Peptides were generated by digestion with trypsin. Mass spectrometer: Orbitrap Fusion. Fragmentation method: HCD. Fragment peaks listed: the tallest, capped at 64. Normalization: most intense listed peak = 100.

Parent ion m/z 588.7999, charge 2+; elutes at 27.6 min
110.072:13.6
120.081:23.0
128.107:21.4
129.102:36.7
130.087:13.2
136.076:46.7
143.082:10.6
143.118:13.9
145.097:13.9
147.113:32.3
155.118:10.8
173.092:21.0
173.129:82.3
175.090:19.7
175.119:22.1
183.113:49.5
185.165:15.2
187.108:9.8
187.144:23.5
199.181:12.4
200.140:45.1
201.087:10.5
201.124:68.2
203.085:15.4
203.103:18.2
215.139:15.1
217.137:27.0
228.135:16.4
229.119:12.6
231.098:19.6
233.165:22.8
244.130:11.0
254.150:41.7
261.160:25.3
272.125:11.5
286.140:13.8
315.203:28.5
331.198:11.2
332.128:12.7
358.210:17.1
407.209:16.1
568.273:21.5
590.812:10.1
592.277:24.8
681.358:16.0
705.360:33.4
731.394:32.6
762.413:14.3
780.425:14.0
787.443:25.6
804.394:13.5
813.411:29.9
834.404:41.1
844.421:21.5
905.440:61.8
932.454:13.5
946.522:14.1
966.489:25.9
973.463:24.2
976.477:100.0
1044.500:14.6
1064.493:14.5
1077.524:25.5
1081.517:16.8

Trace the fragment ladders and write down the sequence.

Converting the precursor at m/z 588.7999 (2+) to neutral mass gives 1175.585 Da.

The y-ion series, read from the C-terminus, with a start of 19.018 (water plus a proton):
y1 147.113: +128.095 = K
y 592.277: +445.164 = a stretch of undetermined residues
y 705.360: +113.083 = L/I
y 834.404: +129.044 = E
y 905.440: +71.036 = A
y 976.477: +71.037 = A
y 1077.524: +101.047 = T
Delta (MH+ - last y): 99.07 = V

What the steps support is VTAAEL<445.164>K; they leave the rest open. Mass does not tell L from I, so L stands for either.

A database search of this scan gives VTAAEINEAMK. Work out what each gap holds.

NEAM weighs 445.163, for the gap of 445.164.
Calculated mass 1175.586 Da; observed 1175.585 Da.

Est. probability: 99%
Peak annotations: 976.477 is y9, 173.129 is a2, 201.124 is b2, 905.440 is y8, 183.113 is b2-H2O, 254.150 is b3-H2O, 834.404 is y7, 129.102 is y1-H2O, 705.360 is y6, 147.113 is y1, 1077.524 is y10, 592.277 is y5, 681.358 is b7-H2O, 130.087 is y1-NH3, 332.128 is int(EAM), 272.125 is int(AAE), 244.130 is int(TAA)